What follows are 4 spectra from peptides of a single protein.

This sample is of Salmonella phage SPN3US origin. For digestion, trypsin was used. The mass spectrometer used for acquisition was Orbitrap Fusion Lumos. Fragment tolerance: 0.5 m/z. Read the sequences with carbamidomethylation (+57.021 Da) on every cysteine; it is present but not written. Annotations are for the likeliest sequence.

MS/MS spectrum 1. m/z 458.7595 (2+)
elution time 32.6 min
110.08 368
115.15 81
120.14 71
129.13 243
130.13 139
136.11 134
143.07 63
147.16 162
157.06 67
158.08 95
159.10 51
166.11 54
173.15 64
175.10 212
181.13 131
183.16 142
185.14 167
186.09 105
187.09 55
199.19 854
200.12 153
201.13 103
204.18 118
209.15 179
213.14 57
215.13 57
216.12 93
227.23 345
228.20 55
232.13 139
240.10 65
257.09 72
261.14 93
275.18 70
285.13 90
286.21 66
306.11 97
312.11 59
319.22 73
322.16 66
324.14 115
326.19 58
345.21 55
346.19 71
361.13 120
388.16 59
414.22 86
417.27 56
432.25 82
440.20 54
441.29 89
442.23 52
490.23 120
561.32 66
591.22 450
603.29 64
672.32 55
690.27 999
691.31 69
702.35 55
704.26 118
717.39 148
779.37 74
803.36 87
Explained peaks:
175.10 → y1
232.13 → y2
361.13 → y3
490.23 → y4
591.22 → y5
690.27 → y6
803.36 → y7
227.23 → b2
326.19 → b3
157.06 → y1-18
158.08 → y1-17
215.13 → y2-17
672.32 → y6-18
209.15 → b2-18
199.19 → a2
691.31 → y6 iso1
Peptide matches:
1) LIVTEEGR, probability 0.99

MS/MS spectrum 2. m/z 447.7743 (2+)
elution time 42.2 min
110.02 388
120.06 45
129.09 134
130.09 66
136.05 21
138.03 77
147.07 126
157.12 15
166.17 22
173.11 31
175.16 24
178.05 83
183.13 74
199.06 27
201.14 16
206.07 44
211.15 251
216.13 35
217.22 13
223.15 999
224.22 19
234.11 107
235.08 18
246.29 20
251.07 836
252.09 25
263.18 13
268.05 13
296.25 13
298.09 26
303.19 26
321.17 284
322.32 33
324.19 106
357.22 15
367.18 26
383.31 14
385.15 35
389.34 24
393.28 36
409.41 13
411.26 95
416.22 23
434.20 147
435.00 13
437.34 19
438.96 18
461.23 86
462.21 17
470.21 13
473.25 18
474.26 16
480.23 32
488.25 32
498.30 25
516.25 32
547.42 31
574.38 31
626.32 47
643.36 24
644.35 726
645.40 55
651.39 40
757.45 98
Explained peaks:
147.07 → y1
234.11 → y2
321.17 → y3
434.20 → y4
547.42 → y5
644.35 → y6
757.45 → y7
251.07 → b2
461.23 → b4
574.38 → b5
129.09 → y1-18
216.13 → y2-18
303.19 → y3-18
416.22 → y4-18
626.32 → y6-18
643.36 → b6-18
223.15 → a2
435.00 → y4 iso1
462.21 → b4 iso1
645.40 → y6 iso1
Peptide matches:
1) HLPLISSK, probability 0.99

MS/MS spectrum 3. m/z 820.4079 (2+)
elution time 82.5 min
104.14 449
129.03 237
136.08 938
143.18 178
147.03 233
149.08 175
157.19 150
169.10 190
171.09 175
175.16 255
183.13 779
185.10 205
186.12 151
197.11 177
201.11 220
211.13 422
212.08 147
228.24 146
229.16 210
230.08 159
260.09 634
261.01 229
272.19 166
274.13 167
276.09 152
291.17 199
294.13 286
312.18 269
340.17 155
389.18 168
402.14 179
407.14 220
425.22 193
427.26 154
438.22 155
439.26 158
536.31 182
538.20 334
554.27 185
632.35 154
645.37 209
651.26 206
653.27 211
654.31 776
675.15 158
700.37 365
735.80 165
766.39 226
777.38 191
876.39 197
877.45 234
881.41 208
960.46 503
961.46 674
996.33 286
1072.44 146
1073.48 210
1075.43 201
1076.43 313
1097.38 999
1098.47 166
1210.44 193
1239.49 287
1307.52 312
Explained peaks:
147.03 → y1
294.13 → y2
407.14 → y3
536.31 → y4
651.26 → y5
960.46 → y8
1075.43 → y9
538.20 → y9(2+)
143.18 → b2
274.13 → b3
402.14 → b4
777.38 → b7
129.03 → y1-18
276.09 → y2-18
389.18 → y3-18
104.14 → imm(M)
136.08 → imm(Y)
Peptide matches:
1) AAMQYDPLVDEIFK, probability 0.99

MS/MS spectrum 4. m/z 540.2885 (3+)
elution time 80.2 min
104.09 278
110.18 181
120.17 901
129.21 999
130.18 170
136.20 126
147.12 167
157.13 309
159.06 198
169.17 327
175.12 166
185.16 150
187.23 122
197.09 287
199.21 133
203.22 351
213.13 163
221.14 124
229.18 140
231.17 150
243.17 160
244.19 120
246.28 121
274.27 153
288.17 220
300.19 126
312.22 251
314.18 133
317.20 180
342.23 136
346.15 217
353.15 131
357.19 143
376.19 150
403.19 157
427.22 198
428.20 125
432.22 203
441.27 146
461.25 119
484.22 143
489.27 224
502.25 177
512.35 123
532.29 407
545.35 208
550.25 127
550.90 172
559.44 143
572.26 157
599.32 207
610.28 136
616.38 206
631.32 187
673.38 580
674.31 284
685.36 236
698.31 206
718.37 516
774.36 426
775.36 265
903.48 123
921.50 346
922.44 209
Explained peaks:
147.12 → y1
246.28 → y2
317.20 → y3
432.22 → y4
545.35 → y5
616.38 → y6
673.38 → y7
774.36 → y8
921.50 → y9
461.25 → y9(2+)
559.44 → y11(2+)
157.13 → b2
288.17 → b3
599.32 → b6
698.31 → b7
229.18 → y2-17
484.22 → b5-18
129.21 → a2 or y1-18
300.19 → y3-17 or b6(2+)
502.25 → b5 or b10(2+)
104.09 → imm(M)
120.17 → imm(F)
674.31 → y7 iso1
775.36 → y8 iso1
922.44 → y9 iso1
Peptide matches:
1) GVMVDPVFTGAIDAVK, probability 0.99

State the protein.
Putative DNA-directed RNA polymerase beta subunit 1 (SPN3US_0023, G5DEB6).

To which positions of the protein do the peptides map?
HLPLISSK (243-250), LIVTEEGR (251-258), GVMVDPVFTGAIDAVK (260-275), AAMQYDPLVDEIFK (387-400).

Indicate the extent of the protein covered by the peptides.
That is 46 of 531 residues, so 9%.